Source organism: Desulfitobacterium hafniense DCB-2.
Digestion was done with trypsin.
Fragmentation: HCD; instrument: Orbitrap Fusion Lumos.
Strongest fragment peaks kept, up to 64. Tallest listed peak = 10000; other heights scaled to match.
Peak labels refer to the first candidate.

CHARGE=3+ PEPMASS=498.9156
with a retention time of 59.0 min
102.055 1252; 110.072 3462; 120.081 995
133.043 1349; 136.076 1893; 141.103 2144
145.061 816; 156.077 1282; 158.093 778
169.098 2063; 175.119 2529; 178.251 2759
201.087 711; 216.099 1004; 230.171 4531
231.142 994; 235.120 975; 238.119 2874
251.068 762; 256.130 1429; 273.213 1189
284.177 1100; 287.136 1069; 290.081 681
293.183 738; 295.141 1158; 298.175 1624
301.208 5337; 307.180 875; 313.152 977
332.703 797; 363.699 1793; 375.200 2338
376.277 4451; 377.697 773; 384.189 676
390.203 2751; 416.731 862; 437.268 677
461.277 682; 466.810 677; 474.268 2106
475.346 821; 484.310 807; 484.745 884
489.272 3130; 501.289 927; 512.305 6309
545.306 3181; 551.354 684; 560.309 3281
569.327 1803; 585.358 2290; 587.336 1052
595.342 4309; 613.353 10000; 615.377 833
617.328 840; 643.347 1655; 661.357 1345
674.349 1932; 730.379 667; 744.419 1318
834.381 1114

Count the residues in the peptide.
It has 11 residues.

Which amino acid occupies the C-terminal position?
Arginine (R).

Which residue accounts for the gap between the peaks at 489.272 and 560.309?
The separation is 71.037, consistent with alanine (A) at residue mass 71.037.

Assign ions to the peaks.
mz,ion
102.055,imm E
133.043,imm C(cam)
158.093,y(1)-17
175.119,y(1)
230.171,tag ion
287.136,y(2)-17
375.200,y(3)
390.203,b(1)
461.277,a(2)
474.268,y(4)
489.272,b(2)
545.306,y(5)
560.309,b(3)
643.347,b(4)-18
661.357,b(4)
674.349,y(6)
834.381,y(7)

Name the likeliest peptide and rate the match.
[+229.1629]-C[+57.0215]VATC[+57.0215]EAVAER
Estimated probability: 99%
Alternative assignments: none close

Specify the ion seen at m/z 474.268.
m/z 474.268, ion y(4), the last 4 residues (VAER), charge 1+.

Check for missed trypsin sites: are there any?
There are none.